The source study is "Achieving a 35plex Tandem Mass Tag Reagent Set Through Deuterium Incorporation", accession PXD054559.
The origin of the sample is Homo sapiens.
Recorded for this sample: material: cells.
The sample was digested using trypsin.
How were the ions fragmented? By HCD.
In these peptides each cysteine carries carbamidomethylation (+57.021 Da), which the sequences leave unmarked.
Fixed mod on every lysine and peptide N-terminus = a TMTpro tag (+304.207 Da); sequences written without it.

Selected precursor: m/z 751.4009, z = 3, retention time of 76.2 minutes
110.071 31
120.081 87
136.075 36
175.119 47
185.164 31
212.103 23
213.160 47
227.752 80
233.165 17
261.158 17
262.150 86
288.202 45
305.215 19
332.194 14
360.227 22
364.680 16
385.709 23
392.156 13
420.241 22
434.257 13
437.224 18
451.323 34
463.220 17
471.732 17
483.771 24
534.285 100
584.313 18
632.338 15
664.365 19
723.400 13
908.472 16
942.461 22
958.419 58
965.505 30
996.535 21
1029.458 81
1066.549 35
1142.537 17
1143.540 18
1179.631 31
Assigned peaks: y1 +R = 175.119, y2 +L = 288.202, y5 +QTD = 632.338, y7 +YI = 908.472, y8 +G = 965.505, y9 +T = 1066.549, y10 +L = 1179.631, b1 +D = 420.241, b2 +N = 534.285, b6-H2O = 942.461, imm. Y = 136.075, cleaved tag = 305.215
Hits:
1) DNPNQSLLTGYIQTDLR - 0.99
Modified residues: only the fixed ones; Bond coverage: 9 of 16; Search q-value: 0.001; From protein: StAR-related lipid transfer protein 4 (STARD4, Q96DR4); Residues: 162-178; Organism: Homo sapiens; Residues whose order the peaks leave open: P3-L7, Y11-I12, Q13-D15